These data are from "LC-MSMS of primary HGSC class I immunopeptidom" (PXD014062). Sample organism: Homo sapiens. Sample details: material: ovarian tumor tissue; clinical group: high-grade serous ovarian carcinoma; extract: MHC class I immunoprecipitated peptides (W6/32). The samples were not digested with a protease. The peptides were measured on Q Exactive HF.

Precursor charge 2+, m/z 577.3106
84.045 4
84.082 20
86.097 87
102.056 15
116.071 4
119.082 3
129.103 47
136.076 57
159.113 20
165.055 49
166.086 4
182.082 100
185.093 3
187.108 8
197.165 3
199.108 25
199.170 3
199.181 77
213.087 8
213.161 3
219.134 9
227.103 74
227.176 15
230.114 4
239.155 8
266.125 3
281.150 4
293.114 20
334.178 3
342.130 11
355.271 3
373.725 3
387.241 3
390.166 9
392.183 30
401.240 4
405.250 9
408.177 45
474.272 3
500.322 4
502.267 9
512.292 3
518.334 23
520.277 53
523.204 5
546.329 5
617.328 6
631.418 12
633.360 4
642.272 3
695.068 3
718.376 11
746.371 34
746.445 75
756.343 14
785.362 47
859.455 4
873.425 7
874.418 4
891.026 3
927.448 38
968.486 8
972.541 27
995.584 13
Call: LIKYLDPEY 99%
Molecular formula: C56H84N10O16
Bonds covered: 6 of 8
From protein: Dynactin subunit 3 (DCTN3, O75935)
Neutral mass: 1152.607 Da
Order not fixed by the main ion series: P7-E8
Fragment matches:
- Imm-E-H2O, 84.045
- Imm-K-NH3, 84.082
- Imm-L/I, 86.097
- Imm-E, 102.056
- Imm-Y, 136.076
- y_1, 182.082
- DP-CO internal, 185.093
- PE-CO internal, 199.108
- a_2, 199.181
- DP internal, 213.087
- PE internal, 227.103
- b_2, 227.176
- y_2-H2O, 293.114
- DPE internal, 342.130
- b_3, 355.271
- b_6 2+, 373.725
- y_3-H2O, 390.166
- YLD internal, 392.183
- IKY internal, 405.250
- y_3, 408.177
- b_4-H2O, 500.322
- b_4, 518.334
- KYLD internal, 520.277
- y_4, 523.204
- b_5, 631.418
- b_6, 746.445
- y_7, 927.448
- b_8, 972.541